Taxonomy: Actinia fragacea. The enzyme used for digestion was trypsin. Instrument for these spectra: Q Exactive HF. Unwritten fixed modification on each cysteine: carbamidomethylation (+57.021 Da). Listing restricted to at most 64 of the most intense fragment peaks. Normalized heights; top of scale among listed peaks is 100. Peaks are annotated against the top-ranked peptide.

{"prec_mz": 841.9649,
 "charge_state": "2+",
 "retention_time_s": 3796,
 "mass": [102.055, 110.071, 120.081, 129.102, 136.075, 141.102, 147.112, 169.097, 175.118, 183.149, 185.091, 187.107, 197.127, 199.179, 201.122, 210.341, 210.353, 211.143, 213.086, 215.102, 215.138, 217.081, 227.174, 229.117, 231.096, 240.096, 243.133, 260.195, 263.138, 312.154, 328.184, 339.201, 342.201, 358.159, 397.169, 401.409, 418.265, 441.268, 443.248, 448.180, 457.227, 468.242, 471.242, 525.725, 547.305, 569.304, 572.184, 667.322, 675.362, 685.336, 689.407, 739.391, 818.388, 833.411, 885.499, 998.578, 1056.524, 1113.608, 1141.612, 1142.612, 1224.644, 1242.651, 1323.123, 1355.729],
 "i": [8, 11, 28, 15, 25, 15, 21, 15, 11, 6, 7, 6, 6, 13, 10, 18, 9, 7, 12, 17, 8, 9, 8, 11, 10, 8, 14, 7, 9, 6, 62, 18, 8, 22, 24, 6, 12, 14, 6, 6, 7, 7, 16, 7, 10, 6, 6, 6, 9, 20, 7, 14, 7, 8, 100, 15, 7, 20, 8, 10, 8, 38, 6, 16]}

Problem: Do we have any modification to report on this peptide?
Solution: No modifications to list.

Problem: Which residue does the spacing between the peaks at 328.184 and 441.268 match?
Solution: A residue mass of 113.084, that of leucine or isoleucine (L/I), matches the observed gap of 113.084.

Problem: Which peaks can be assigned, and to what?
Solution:
ion	m/z
y_1 +K	147.112
y_4 +TAV	418.265
y_5 +E	547.305
y_6 +Q	675.362
y_8 +PL	885.499
y_8++	443.248
y_9 +I	998.578
y_10 +D	1113.608
y_11 +E	1242.651
y_12 +I	1355.729
b_2 +VD	215.102
b_3 +I	328.184
b_4 +I	441.268
b_6 +ED	685.336
y_1-H2O	129.102
y_11-H2O	1224.644
b_6-H2O	667.322
a_2	187.107
int. IP-CO	183.149
int. II-CO	199.179
int. DI-CO	201.122
int. IP	211.143
int. ET-H2O	213.086
int. IE-CO	215.138
int. II	227.174
int. DI	229.117
int. ET	231.096
int. IE	243.133
int. PLQ	339.201
int. DII	342.201
int. IED	358.159
int. PLQE	468.242
int. DIIE	471.242
imm E	102.055

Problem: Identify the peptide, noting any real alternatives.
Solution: VDIIEDIPLQETAVK
Match probability: 0.99
Lower-ranked matches: none